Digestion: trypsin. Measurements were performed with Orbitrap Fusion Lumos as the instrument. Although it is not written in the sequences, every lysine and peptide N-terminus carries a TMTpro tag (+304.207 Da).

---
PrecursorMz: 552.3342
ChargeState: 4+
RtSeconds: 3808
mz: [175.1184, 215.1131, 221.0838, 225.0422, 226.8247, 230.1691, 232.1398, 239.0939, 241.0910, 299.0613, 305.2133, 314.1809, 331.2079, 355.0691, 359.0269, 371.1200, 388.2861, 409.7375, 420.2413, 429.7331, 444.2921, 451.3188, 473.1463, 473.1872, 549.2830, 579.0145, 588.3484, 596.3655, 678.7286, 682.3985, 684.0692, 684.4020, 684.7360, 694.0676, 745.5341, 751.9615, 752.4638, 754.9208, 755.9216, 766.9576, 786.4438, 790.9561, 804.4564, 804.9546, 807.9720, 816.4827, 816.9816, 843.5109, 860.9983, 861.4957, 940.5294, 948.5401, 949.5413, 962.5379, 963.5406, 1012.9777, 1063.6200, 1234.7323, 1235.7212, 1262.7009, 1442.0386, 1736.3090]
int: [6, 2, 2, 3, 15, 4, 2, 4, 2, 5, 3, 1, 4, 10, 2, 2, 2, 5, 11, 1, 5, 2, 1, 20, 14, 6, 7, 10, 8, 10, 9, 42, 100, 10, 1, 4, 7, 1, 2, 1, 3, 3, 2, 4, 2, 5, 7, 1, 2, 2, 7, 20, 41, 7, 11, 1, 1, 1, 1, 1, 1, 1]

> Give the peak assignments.
175.1184,y1 +R
232.1398,y2 +G
331.2079,y3 +V
444.2921,y4 +I
786.4438,y7 +ENV
596.3655,y13³⁺
420.2413,b1 +D
549.2830,b2 +E
409.7375,b4²⁺ +LR
588.3484,b10³⁺
215.1131,y2-NH3
314.1809,y3-NH3
429.7331,b5-NH3²⁺
305.2133,cleaved tag

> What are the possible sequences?
DELRGLKENVIVGR - 0.99

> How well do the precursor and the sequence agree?
The calculated m/z equals 552.3345; accordingly, the error equals -0.6 ppm.

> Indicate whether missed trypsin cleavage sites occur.
Cleavage was missed after R4 and K7, for a total of 2.

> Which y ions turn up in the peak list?
y1, y2, y3, y4, y7 and y13.

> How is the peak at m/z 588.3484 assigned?
m/z 588.3484 represents b10³⁺, namely the first 10 residues (DELRGLKENV), charge 3+.